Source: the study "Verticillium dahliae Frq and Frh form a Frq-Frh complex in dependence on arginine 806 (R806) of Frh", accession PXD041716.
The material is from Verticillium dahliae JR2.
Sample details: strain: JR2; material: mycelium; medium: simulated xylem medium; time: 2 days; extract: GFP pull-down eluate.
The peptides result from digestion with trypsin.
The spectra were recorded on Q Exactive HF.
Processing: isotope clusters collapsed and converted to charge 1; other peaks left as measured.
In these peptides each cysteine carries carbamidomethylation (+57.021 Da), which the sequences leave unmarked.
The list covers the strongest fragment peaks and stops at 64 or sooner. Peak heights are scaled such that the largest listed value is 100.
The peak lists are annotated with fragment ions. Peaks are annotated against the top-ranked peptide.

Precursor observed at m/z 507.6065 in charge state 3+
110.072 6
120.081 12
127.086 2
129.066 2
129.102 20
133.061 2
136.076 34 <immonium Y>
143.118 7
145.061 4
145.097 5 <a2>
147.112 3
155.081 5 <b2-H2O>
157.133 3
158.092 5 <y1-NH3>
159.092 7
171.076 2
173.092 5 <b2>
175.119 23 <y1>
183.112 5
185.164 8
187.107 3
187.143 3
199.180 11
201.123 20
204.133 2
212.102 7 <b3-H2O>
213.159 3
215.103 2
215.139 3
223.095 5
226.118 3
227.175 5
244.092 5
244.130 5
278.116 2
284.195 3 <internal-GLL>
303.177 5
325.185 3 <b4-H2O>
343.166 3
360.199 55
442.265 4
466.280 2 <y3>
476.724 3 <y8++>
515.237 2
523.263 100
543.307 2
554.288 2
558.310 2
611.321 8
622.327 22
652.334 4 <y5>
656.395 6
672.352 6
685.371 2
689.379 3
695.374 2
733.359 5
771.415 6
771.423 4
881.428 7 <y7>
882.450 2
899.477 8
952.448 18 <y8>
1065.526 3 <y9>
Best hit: ATGLLIANDADYKR
How sure: confident
Other contenders: n/a
Monoisotopic mass: 1519.7995 Da
Error: -1.2 ppm
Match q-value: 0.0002
Order not fixed by the main ion series: A1-T2, G3-L5, N8-D9, A10-D11, Y12-K13